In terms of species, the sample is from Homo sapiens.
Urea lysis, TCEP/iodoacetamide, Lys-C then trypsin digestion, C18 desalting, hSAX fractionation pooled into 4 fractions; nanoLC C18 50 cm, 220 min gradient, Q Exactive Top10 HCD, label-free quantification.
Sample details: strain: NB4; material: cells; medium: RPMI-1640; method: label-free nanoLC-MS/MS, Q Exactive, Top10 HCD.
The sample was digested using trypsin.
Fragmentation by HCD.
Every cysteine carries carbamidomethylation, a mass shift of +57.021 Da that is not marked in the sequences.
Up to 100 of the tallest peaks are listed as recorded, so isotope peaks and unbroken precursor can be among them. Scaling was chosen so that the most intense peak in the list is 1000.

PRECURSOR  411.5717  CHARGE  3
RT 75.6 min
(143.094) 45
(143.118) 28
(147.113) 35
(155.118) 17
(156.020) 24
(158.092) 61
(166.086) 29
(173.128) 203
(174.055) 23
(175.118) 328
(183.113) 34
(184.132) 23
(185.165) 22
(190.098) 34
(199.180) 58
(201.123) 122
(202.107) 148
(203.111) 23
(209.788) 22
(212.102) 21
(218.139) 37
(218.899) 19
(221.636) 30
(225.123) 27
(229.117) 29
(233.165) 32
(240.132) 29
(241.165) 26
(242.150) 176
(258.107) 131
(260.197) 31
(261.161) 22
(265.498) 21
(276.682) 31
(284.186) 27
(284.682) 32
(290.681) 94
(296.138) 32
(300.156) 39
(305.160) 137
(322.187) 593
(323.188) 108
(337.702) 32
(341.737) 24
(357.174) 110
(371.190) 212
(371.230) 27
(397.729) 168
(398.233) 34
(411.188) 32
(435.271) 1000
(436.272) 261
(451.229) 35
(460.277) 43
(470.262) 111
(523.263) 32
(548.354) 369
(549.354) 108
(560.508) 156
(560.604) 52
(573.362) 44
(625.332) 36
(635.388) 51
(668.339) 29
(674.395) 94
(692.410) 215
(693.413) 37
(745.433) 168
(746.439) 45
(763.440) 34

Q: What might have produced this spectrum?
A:
#1 IQEVAGSLIFR: 99%

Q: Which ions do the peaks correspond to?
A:
175.118 y1
322.187 y2
435.271 y3
218.139 y3++
548.354 y4
635.388 y5
692.410 y6
763.440 y7
242.150 b2
371.190 b3
470.262 b4
158.092 y1-NH3
305.160 y2-NH3
674.395 y6-H2O
337.702 y6-H2O++
745.433 y7-H2O
225.123 b2-NH3
173.128 int(SL-CO)
183.113 int(SL-H2O)
201.123 int(SL)
229.117 int(EV)
233.165 int(IF-CO)
258.107 int(QE)
261.161 int(IF)
300.156 int(EVA)
357.174 int(QEV)
371.230 int(GSLI)
323.188 y2 isotope
436.272 y3 isotope
549.354 y4 isotope
693.413 y6 isotope
746.439 y7-H2O isotope